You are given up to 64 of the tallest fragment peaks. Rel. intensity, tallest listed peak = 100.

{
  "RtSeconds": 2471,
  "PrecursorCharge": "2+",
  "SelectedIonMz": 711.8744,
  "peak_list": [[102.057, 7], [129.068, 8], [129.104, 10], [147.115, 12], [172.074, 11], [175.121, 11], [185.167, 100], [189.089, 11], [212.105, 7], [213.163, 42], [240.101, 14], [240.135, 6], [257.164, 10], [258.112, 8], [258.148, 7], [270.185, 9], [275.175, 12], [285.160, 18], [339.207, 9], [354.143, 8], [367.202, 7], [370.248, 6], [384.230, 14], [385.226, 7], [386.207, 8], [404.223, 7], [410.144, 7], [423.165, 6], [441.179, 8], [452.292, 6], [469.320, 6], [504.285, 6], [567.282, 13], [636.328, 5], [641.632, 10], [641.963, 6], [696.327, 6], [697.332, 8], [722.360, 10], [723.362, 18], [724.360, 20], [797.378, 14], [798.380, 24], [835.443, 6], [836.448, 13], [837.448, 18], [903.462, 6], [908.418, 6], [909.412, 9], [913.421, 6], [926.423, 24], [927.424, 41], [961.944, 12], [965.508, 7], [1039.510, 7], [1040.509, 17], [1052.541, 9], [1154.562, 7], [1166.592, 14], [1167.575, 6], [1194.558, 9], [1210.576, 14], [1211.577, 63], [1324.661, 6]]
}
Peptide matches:
1) VLGNIETEYEQK - fairly high, 90%
Theoretical neutral mass: 1421.7038 Da
Bond coverage: 10 of 11
Measured neutral mass: 1421.734 Da
Residues the ladder does not order: V1-L2
Matched peaks:
| m/z | ion |
|---|---|
| 147.115 | y1 +K |
| 275.175 | y2 +Q |
| 404.223 | y3 +E |
| 567.282 | y4 +Y |
| 696.327 | y5 +E |
| 797.378 | y6 +T |
| 926.423 | y7 +E |
| 1039.510 | y8 +I |
| 1210.576 | y10 +GN |
| 213.163 | b2 +VL |
| 270.185 | b3 +G |
| 384.230 | b4 +N |
| 129.104 | y1-H2O |
| 257.164 | y2-H2O |
| 258.148 | y2-NH3 |
| 386.207 | y3-H2O |
| 908.418 | y7-H2O |
| 367.202 | b4-NH3 |
| 185.167 | a2 |
| 285.160 | internal LGN |
| 102.057 | imm(E) |

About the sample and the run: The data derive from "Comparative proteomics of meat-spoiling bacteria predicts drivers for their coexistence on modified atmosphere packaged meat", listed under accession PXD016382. Recorded for this sample: material: bacterial cells; medium: meat simulation medium; time: exponential growth phase. The sample was digested using trypsin. MS instrument: Q Exactive HF-X | fragmentation: HCD.